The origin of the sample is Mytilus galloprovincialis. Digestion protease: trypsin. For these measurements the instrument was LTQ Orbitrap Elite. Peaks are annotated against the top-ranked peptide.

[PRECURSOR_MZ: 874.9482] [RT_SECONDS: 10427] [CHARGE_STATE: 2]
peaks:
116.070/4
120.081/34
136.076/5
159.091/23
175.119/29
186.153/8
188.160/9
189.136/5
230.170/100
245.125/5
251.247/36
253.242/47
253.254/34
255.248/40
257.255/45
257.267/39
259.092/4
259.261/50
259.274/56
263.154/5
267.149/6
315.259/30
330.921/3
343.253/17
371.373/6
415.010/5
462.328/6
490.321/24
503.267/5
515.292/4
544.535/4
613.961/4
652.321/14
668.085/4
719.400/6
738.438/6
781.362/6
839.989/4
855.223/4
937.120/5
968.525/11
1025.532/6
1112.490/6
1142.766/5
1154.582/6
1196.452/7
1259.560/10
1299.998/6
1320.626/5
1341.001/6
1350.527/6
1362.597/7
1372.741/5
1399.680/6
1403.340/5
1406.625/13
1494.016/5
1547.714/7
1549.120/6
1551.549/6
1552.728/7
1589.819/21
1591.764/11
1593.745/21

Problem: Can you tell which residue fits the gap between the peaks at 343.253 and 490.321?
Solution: With a residue mass of 147.068, phenylalanine (F) matches the gap of 147.068.

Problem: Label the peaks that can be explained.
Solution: 175.119 -> y1+ +R, 652.321 -> y5+, 781.362 -> y6+ +E, 1112.490 -> y9+ +TTE, 1259.560 -> y10+ +F, 1406.625 -> y11+ +F, 343.253 -> b1+ +[+229.1629]-I, 490.321 -> b2+ +F, 738.438 -> b4+ +FT, 968.525 -> b6+ +TE, 1154.582 -> b8+ +EG, 315.259 -> a1+, 462.328 -> a2+, 120.081 -> imm. F, 159.091 -> imm. W, 230.170 -> whole tag

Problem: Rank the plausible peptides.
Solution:
1. [+229.1629]-IFFTTEEGSWFR (secure)